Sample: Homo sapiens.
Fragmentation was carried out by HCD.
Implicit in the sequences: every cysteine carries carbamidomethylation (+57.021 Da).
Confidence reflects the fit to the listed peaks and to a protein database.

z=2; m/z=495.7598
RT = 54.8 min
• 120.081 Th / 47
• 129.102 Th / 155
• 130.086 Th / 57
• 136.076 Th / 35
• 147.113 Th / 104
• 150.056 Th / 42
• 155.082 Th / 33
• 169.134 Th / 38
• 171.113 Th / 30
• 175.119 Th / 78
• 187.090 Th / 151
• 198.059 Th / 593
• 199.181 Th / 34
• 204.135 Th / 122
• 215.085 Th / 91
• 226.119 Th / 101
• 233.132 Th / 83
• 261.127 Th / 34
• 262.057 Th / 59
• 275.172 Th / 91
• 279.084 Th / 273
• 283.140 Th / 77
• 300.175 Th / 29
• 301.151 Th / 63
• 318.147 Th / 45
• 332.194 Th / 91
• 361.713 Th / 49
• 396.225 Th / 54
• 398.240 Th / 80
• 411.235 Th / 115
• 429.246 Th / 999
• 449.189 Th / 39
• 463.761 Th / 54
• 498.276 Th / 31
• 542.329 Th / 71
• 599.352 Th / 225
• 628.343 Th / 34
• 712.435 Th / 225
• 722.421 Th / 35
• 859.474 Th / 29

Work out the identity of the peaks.
147.113 [y1 +K], 204.135 [y2 +G], 275.172 [y3 +A], 332.194 [y4 +G], 429.246 [y5 +P], 542.329 [y6 +L], 599.352 [y7 +G], 712.435 [y8 +I], 859.474 [y9 +M[Oxidation]], 279.084 [b2 +MM[Oxidation]], 449.189 [b4 +IG], 129.102 [y1-H2O], 130.086 [y1-NH3], 215.085 [b2-CH4SO], 498.276 [b5-CH4SO], 463.761 [p-CH4SO^2], 155.082 [int(PG)], 171.113 [int(IG)], 226.119 [int(PGA)], 233.132 [int(M[Oxidation]I-CO)], 261.127 [int(M[Oxidation]I)], 283.140 [int(PGAG)], 318.147 [int(M[Oxidation]IG)]

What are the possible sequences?
MM[Oxidation]IGLPGAGK
Estimated probability: 0.95

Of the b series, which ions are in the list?
b2 and b4.

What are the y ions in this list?
y1, y2, y3, y4, y5, y6, y7, y8 and y9.